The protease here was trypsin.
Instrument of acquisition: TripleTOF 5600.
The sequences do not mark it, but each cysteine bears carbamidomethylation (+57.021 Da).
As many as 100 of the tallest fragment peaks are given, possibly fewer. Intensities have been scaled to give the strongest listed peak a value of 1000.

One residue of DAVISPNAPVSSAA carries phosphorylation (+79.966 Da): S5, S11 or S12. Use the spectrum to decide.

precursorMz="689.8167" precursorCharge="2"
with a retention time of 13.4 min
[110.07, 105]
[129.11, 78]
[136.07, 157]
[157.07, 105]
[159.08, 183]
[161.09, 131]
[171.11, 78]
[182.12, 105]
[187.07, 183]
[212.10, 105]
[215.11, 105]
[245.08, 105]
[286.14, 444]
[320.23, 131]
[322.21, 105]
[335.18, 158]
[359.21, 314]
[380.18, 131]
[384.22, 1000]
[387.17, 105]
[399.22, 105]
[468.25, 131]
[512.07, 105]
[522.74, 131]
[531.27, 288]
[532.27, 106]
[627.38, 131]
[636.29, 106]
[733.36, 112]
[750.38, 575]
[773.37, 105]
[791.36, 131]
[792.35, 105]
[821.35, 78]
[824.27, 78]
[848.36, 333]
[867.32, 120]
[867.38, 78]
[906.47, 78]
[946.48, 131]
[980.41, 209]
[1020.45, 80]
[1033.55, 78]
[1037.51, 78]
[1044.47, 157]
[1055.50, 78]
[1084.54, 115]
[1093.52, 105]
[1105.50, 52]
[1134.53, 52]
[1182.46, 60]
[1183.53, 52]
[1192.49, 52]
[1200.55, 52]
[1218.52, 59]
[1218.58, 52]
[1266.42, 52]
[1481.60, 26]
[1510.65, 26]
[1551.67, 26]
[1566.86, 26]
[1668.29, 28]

Placement on S5 fits y6 at 531.27, b8 at 848.36 and b10 at 1044.47; placement on S11 does not. It is S5, and not S12, that fits y6 at 531.27, b8 at 848.36 and b10 at 1044.47. With the modification at S5, the peptide reads DAVIS[Phospho]PNAPVSSAA.

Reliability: 99%
Peak annotations: {"b8-H3PO4": 750.38, "b3": 286.14, "b8": 848.36, "y6": 531.27, "y10": 980.41, "a2": 159.08, "b2": 187.07, "b10": 1044.47, "y2": 161.09, "b5-H3PO4": 468.25, "b4": 399.22, "b12": 1218.52, "b12-H2O": 1200.55}